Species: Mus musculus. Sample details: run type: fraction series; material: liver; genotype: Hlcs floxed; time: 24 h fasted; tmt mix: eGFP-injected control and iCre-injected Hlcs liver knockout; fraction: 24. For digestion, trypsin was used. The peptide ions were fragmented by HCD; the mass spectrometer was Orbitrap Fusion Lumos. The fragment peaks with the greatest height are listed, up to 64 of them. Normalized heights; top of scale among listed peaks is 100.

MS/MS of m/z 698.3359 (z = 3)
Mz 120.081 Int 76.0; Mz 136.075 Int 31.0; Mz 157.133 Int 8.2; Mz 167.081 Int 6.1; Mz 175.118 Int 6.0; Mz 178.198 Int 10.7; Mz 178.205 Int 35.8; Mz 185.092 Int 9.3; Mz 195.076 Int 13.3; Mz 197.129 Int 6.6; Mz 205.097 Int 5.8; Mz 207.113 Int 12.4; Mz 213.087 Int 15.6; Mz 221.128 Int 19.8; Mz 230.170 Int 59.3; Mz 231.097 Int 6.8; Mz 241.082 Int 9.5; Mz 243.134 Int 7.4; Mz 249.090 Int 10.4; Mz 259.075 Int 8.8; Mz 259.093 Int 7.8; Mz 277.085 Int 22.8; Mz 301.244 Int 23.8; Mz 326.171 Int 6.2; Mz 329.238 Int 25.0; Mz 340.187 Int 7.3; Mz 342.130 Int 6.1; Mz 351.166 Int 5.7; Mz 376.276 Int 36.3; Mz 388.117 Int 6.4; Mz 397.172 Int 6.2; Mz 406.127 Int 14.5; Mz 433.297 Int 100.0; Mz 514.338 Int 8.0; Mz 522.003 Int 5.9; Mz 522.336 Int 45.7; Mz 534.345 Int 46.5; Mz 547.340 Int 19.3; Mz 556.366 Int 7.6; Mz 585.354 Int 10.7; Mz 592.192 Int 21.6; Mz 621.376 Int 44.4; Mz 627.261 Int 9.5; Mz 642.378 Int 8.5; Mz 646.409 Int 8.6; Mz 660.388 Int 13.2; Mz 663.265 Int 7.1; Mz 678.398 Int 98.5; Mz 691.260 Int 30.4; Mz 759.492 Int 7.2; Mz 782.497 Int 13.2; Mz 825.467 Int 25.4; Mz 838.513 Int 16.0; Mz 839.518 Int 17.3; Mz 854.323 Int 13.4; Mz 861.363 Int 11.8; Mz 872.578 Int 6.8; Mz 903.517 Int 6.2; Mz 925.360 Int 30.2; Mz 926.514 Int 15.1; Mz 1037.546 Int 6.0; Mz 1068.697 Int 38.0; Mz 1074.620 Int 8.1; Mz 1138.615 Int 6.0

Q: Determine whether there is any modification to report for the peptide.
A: Yes, this peptide carries oxidation on M1 and a TMT 6/10/11-plex tag on K17.

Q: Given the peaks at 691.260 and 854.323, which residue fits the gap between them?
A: For a gap of 163.063, the match is tyrosine (Y), with residue mass 163.063.

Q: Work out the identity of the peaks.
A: 120.081 (imm. F) | 136.075 (imm. Y) | 205.097 (int FG) | 213.087 (b2-64) | 230.170 (cleaved tag) | 231.097 (int ET) | 241.082 (int EE-18) | 243.134 (int IE) | 249.090 (a2) | 259.075 (b2-18) | 259.093 (int EE) | 277.085 (b2) | 342.130 (b3-64) | 376.276 (y1) | 388.117 (b3-18) | 406.127 (b3) | 433.297 (y2) | 534.345 (y3) | 592.192 (b5) | 621.376 (y4) | 627.261 (b6-64) | 660.388 (y5-18) | 663.265 (a6) | 678.398 (y5) | 691.260 (b6) | 825.467 (y6) | 854.323 (b7) | 861.363 (b8-64) | 925.360 (b8) | 926.514 (y7) | 1037.546 (y8-18)

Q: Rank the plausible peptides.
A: M[Oxidation]EEGEVYAIETFGSTGK[TMT6plex] [high, 99%]